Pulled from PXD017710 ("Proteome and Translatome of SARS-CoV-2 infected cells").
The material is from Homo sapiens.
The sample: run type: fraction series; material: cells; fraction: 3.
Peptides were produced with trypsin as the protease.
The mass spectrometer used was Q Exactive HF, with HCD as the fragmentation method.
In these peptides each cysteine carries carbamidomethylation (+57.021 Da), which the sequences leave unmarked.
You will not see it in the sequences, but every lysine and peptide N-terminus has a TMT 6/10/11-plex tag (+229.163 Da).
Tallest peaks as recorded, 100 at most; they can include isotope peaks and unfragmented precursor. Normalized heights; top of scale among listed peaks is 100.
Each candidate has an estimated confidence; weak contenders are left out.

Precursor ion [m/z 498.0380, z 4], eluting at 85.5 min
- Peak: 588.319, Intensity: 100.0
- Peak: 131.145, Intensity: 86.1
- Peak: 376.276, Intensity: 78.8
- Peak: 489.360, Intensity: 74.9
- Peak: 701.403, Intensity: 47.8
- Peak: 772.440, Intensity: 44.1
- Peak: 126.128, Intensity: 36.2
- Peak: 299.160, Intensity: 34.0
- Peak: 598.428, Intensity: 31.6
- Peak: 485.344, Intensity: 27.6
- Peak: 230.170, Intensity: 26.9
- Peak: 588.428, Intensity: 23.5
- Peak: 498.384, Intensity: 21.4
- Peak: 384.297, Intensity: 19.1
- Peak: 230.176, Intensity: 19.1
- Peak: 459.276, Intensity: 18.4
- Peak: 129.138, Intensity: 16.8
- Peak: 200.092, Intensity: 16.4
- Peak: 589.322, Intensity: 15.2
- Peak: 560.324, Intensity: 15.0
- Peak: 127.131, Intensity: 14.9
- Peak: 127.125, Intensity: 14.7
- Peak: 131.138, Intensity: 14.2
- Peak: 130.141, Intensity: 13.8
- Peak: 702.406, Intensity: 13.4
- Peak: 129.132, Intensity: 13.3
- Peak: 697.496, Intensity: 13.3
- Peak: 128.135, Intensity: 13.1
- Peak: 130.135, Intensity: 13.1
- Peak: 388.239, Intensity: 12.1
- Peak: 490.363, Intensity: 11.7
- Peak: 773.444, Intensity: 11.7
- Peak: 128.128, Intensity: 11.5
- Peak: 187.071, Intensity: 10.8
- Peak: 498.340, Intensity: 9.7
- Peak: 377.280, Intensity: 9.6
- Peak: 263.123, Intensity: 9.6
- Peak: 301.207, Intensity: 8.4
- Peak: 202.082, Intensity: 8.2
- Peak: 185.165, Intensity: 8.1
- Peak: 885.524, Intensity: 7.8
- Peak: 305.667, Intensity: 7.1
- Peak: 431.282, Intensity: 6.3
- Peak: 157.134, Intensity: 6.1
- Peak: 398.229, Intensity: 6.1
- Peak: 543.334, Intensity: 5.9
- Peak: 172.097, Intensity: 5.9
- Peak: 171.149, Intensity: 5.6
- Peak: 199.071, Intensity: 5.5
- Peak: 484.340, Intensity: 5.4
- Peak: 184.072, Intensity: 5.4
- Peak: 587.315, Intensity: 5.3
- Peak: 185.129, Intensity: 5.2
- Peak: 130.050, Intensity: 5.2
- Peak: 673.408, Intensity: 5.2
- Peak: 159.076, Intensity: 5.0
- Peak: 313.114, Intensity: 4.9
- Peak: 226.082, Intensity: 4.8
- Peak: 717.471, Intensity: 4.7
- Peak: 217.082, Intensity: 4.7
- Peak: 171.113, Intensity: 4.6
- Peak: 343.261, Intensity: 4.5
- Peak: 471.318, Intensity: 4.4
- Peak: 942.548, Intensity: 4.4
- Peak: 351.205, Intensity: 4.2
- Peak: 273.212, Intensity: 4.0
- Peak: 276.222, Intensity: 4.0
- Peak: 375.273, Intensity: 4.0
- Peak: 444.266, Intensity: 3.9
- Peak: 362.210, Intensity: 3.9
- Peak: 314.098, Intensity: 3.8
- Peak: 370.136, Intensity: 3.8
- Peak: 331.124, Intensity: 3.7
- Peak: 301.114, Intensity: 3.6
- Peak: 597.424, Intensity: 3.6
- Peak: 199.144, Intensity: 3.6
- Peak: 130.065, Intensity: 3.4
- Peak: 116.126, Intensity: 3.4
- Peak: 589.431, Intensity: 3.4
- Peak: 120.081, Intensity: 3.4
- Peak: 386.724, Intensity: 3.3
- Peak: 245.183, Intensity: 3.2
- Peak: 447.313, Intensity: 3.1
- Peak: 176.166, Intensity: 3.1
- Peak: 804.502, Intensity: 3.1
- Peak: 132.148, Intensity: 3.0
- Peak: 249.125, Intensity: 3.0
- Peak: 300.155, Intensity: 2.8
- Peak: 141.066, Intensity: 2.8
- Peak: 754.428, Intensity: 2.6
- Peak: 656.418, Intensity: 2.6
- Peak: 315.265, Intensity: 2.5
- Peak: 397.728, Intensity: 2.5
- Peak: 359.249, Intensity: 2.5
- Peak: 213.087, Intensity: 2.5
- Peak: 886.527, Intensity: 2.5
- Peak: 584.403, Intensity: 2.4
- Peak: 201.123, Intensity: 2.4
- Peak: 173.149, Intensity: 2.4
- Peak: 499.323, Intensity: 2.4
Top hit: ASAELALGENSEVLK
Probability correct: 0.99
Modified residues: only the fixed ones
Formula: C81[13C]8H151N19[15N]2O29
Monoisotopic mass: 1988.1196 Da
Explained intensity: 72%
Backbone bonds with an ion: 13 of 14
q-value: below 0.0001
Protein: Aspartate aminotransferase, mitochondrial (GOT2, P00505)
Protein's organism: Homo sapiens
Neutral mass: 1988.123 Da
Peak assignments: 588.319: b4, 131.145: reporter, 376.276: y1, 489.360: y2, 701.403: b5, 772.440: b6, 126.128: reporter, 230.170: whole tag, 588.428: y3, 459.276: b3, 129.138: reporter, 589.322: b4 13C, 560.324: a4, 127.131: reporter, 127.125: reporter, 131.138: reporter, 130.141: reporter, 702.406: b5 13C, 129.132: reporter, 128.135: reporter, 130.135: reporter, 388.239: b2, 490.363: y2 13C, 773.444: b6 13C, 128.128: reporter, 187.071: internal GE, 377.280: y1 13C, 301.207: b1, 202.082: internal NS, 885.524: b7, 431.282: a3, 157.134: internal LA-CO, 199.071: internal SE-H2O, 184.072: internal NS-H2O, 185.129: internal LA, 673.408: a5, 159.076: internal SA, 313.114: internal ENS-H2O, 717.471: y4, 217.082: internal SE, 171.113: internal LG, 942.548: b8, 273.212: a1, 331.124: internal ENS, 301.114: internal GEN, 589.431: y3 13C, 245.183: y2^2, 804.502: y5, 132.148: reporter 13C, 300.155: internal LGE, 141.066: internal SA-H2O, 754.428: b6-H2O, 359.249: y1-NH3, 886.527: b7 13C